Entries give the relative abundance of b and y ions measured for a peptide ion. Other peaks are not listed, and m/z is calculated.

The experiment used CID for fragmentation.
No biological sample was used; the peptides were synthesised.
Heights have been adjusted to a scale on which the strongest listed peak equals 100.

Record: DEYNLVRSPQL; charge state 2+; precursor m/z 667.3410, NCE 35
245.077 = 6 [b2+]
260.160 = 3 [y2+]
357.213 = 37 [y3+]
406.753 = 2 [y7++]
408.140 = 8 [b3+]
444.245 = 61 [y4+]
489.238 = 2 [b8++]
522.183 = 10 [b4+]
537.764 = 4 [b9++]
545.306 = 27 [y9++]
600.346 = 100 [y5+]
601.794 = 94 [b10++]
609.828 = 3 [y10++]
635.267 = 58 [b5+]
699.415 = 82 [y6+]
734.336 = 44 [b6+]
812.499 = 12 [y7+]
890.437 = 80 [b7+]
926.542 = 14 [y8+]
977.469 = 56 [b8+]
1074.521 = 2 [b9+]
1089.605 = 4 [y9+]
1202.580 = 2 [b10+]

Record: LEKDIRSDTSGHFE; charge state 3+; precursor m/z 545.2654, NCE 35
243.134 = 3 [b2+]
243.632 = 2 [b4++]
295.129 = 7 [y2+]
371.229 = 2 [b3+]
432.188 = 1 [y3+]
479.254 = 7 [b8++]
486.256 = 30 [b4+]
489.209 = 1 [y4+]
518.228 = 2 [y9++]
529.777 = 1 [b9++]
574.770 = 100 [y10++]
601.804 = 3 [b11++]
632.284 = 9 [y11++]
670.334 = 38 [b12++]
677.289 = 5 [y6+]
696.331 = 47 [y12++]
743.868 = 10 [b13++]
760.852 = 10 [y13++]

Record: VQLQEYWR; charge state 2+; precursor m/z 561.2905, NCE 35
175.119 = 3 [y1+]
228.134 = 35 [b2+]
341.218 = 13 [b3+]
361.198 = 10 [y2+]
447.727 = 3 [y6++]
469.277 = 5 [b4+]
511.756 = 8 [y7++]
524.262 = 12 [y3+]
598.320 = 5 [b5+]
653.304 = 18 [y4+]
761.383 = 5 [b6+]
781.363 = 36 [y5+]
894.447 = 100 [y6+]
947.462 = 5 [b7+]

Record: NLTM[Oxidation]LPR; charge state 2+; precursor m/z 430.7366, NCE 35
175.119 = 2 [y1+]
228.134 = 34 [b2+]
272.172 = 10 [y2+]
317.173 = 7 [y5++]
329.182 = 6 [b3+]
373.715 = 8 [y6++]
385.256 = 8 [y3+]
476.217 = 3 [b4+]
532.291 = 14 [y4+]
589.301 = 6 [b5+]
633.339 = 100 [y5+]

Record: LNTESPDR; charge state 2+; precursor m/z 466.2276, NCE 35
175.119 = 4 [y1+]
228.134 = 18 [b2+]
329.182 = 5 [b3+]
387.199 = 7 [y3+]
458.225 = 100 [b4+]
474.231 = 18 [y4+]
545.257 = 4 [b5+]
603.273 = 9 [y5+]
704.321 = 39 [y6+]
818.364 = 2 [y7+]